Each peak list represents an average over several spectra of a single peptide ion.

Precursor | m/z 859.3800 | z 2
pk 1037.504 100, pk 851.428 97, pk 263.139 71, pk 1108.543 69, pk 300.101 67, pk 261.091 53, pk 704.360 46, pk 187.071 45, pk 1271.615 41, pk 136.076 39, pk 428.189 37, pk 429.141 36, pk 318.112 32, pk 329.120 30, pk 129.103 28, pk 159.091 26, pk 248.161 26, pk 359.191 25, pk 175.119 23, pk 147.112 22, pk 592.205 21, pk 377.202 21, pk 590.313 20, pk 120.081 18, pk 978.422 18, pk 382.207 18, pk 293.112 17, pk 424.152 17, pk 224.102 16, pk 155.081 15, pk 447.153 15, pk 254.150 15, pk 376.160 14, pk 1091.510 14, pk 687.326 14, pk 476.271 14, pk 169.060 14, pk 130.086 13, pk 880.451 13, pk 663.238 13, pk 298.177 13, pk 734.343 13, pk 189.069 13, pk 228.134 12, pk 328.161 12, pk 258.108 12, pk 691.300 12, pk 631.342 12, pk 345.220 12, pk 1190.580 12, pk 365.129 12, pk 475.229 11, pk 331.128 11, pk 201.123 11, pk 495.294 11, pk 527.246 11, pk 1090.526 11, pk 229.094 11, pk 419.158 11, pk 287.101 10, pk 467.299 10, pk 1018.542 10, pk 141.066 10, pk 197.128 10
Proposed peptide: EGMEYAWFNNVETK 0.99
Molecular formula: C77H108N18O25S; Explained intensity: 70%; Source protein: Respiratory nitrate reductase 2 beta chain (narY, P19318); Position in protein: 34-47; Protein's organism: Escherichia coli; Residues the ladder does not order: E1-G2
Assignments: 120.08 [immonium F]; 129.10 [y1-H2O]; 130.09 [y1-NH3]; 136.08 [immonium Y]; 147.11 [y1]; 159.09 [immonium W]; 169.06 [b2-H2O]; 187.07 [b2]; 189.07 [int GM]; 229.09 [int NN]; 248.16 [y2]; 261.09 [int ME]; 293.11 [int EY]; 300.10 [b3-H2O]; 318.11 [b3]; 328.16 [int NNV]; 359.19 [y3-H2O]; 376.16 [int FNN]; 377.20 [y3]; 419.16 [a4]; 424.15 [int MEY]; 429.14 [b4-H2O]; 447.15 [b4]; 475.23 [int FNNV]; 476.27 [y4]; 590.31 [y5]; 592.21 [b5-H2O]; 663.24 [b6-H2O]; 687.33 [y6-NH3]; 704.36 [y6]; 851.43 [y7]; 1037.50 [y8]; 1090.53 [y9-H2O]; 1091.51 [y9-NH3]; 1108.54 [y9]; 1271.62 [y10]

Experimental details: Sample: Escherichia coli. The technique used to fragment the peptides was HCD.